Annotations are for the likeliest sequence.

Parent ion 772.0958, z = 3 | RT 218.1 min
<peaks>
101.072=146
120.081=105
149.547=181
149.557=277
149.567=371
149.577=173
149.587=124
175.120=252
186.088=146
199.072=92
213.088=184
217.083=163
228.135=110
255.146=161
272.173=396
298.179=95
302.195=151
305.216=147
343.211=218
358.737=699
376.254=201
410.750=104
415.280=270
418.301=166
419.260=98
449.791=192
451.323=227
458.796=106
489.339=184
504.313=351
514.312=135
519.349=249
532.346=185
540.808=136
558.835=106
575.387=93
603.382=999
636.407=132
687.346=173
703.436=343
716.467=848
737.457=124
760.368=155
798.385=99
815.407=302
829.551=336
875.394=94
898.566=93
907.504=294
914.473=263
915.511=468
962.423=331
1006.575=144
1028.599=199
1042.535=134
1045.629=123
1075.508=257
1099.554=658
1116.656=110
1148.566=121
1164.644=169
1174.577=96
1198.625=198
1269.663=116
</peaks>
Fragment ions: 175.12: y1 | 272.17: y2 | 343.21: y3 | 687.35: y6 | 815.41: y7 | 914.47: y8 | 1042.54: y9 | 1099.55: y10 | 1198.63: y11 | 1269.66: y12 | 376.25: b1 | 504.31: b2 | 603.38: b3 | 716.47: b4 | 829.55: b5 | 1045.63: b7 | 1116.66: b8 | 255.15: y2-17 | 798.39: y7-17 | 898.57: b6-18 | 1028.60: b7-17 | 575.39: a3 | 186.09: internal GQ | 199.07: internal SE-18 | 217.08: internal SE | 228.14: internal QV | 101.07: imm. Q | 305.22: intact tag
Call: [+304.2071]-AQVLLSEAVGQVQSQEAPR
Match probability: 99%
Modifications: a TMTpro tag on the N-terminus; Molecular formula: C93[13C]7H169N27[15N]2O33; Explained intensity: 50%; Cleavages seen: 15 of 18; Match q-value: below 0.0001; Precursor neutral mass: 2313.266 Da; Order taken from the database: S6-E7, S14-E16
Probably co-isolated: [+304.2071]-LTPSPDIIVLSDNEASSPR, charge 3, m/z 772.42; its peaks: 519.35: b2 | 703.44: b4 | 760.37: y7 | 875.39: y8 | 915.51: b6 | 962.42: y9 | 1075.51: y10 | 1174.58: y11

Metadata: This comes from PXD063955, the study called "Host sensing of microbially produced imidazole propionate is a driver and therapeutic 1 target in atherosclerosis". Taxon: Mus musculus. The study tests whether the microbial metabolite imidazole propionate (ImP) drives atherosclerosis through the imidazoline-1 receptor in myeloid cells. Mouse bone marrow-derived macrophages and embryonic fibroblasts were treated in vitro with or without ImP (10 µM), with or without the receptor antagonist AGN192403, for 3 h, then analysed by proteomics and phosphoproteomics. The sample was digested using trypsin. The mass spectrometer used was Orbitrap Fusion, with HCD as the fragmentation method.